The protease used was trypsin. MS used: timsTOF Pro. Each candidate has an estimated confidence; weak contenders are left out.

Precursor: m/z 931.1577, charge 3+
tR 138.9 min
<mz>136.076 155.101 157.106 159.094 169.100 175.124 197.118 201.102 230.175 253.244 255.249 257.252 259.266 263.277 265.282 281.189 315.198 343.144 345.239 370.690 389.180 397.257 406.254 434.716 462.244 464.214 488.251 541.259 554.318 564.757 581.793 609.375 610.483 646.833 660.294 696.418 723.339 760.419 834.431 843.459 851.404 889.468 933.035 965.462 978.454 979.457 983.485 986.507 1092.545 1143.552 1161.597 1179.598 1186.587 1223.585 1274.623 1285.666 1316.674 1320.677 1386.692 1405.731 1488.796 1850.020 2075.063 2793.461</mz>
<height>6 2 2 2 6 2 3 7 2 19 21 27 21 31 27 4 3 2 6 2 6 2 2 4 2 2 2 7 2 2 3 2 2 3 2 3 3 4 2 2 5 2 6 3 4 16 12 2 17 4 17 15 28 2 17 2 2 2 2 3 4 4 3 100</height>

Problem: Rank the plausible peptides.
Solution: [TMTpro]-TDSDQQISILTVPAEEPGNFAVR (0.99)

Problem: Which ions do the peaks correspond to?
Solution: 157.106 y1-H2O, 406.254 b1, 723.339 b4, 760.419 y7, 851.404 b5, 889.468 y8, 979.457 b6, 1092.545 b7, 1179.598 b8, 1186.587 y11, 1285.666 y12, 1386.692 y13, 1405.731 b10, 1488.796 b11-H2O

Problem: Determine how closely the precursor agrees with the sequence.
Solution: The computed m/z is 931.1526; the error is therefore +5.5 ppm.

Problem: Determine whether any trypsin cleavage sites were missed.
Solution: None.

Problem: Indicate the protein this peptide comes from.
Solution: Rab proteins geranylgeranyltransferase component A 1 (Chm, A0A9J7K169), residues 487 to 509; it is shared, with other genes numbering 1.